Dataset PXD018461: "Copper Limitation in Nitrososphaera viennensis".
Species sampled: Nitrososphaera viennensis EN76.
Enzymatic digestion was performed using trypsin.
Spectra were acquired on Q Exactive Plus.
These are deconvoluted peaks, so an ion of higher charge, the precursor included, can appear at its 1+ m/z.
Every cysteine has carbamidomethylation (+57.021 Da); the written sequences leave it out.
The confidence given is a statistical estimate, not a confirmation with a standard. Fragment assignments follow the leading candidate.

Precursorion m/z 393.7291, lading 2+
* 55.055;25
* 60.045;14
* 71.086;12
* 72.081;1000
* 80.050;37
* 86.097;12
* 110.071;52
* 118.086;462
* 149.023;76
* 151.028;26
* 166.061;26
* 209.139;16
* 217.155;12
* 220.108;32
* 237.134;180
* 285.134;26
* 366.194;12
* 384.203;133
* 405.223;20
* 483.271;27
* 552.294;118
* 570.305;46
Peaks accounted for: 118.086 y1 | 217.155 y2 | 237.134 b2 | 384.203 b3 | 483.271 b4 | 570.305 b5 | 366.194 b3-H2O | 552.294 b5-H2O | 209.139 a2 | 285.134 internal HF | 60.045 imm(S) | 72.081 imm(V) | 110.071 imm(H)
Top candidate: VHFVSVV
ID confidence: 0.99
PTMs: none | Precursor error: +0.1 ppm | Protein: Putative nickel-responsive regulator (NVIE_014970, A0A060HQC0) | Residues: 142-148 | Protein's organism: Nitrososphaera viennensis